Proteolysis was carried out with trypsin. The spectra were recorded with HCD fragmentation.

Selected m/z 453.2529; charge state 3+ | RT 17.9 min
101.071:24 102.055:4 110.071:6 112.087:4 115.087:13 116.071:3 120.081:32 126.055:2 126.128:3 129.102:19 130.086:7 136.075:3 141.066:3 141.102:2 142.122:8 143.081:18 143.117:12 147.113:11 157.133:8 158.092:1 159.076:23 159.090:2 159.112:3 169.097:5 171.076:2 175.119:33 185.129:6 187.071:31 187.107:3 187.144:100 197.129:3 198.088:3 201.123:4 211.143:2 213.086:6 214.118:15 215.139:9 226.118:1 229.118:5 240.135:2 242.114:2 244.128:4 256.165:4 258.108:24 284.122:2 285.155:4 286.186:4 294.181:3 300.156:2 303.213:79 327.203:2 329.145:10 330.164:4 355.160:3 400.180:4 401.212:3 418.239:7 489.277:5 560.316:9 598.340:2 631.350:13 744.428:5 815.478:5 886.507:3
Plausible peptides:
  TLDAAAALAAAN[Deamidated]KR - 99%
Modifications: deamidation on N12
Monoisotopic mass: 1356.7361 Da
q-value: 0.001
Observed mass: 1356.737 Da
Ion assignments:
a2: 187.144
y2: 303.213
y1: 175.119
int. DA: 187.071
int. DAA: 258.108
int. DA-28: 159.076
int. AA: 143.081
int. AAA: 214.118
int. AA-28: 115.087
y6: 631.350
int. DAAA: 329.145
b2: 215.139
y5: 560.316
int. AL-28: 157.133
y3: 418.239
int. AL: 185.129
y7: 744.428
y4: 489.277
int. LD: 229.118
y8: 815.478
int. N[Deamidated]K: 244.128
int. LD-28: 201.123
int. AAAA: 285.155
R-17 immonium: 112.087
b3: 330.164
int. AAL: 256.165
y2-17: 286.186
y9: 886.507
y3-17: 401.212
b2-18: 197.129
int. LDA: 300.156
int. AAAL: 327.203
y1-17: 158.092